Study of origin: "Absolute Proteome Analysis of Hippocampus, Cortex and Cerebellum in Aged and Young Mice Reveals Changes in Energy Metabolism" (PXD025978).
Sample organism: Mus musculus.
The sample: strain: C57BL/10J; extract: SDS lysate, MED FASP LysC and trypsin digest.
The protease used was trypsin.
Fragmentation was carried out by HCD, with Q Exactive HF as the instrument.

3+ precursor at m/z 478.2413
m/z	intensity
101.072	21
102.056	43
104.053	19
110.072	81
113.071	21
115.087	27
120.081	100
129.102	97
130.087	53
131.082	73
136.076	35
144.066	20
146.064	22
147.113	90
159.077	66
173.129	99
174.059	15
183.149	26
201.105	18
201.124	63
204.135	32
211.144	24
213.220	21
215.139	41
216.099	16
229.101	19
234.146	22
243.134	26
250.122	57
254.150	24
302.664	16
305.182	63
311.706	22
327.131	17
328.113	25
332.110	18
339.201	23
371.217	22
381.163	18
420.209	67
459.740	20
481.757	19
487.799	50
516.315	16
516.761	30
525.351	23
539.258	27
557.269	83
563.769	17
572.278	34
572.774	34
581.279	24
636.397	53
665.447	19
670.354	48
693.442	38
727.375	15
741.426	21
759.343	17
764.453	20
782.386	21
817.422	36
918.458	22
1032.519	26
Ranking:
* ASLENTFIHN(+0.98)TGK | 0.99
Modified residues: deamidation on N10
Share of listed intensity explained: 61%
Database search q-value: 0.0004
Taxon: Mus musculus
Precursor neutral mass: 1431.702 Da
Residues the ladder does not order: A1-S2
Marked peaks: imm E at 102.06, imm H at 110.07, imm F at 120.08, y1-H2O at 129.10, y1-NH3 at 130.09, a2 at 131.08, y1 at 147.11, b2 at 159.08, SL-CO internal at 173.13, SL internal at 201.12, y2 at 204.14, LE-CO internal at 215.14, NT internal at 216.10, LE internal at 243.13, b3-H2O at 254.15, y3 at 305.18, y4 at 420.21, y8^2 at 459.74, y9^2 at 516.76, y5-H2O at 539.26, y5 at 557.27, y10-H2O^2 at 572.28, y10-H2O^2 isotope at 572.77, y10^2 at 581.28, y6 at 670.35, y7 at 817.42, y9 at 1032.52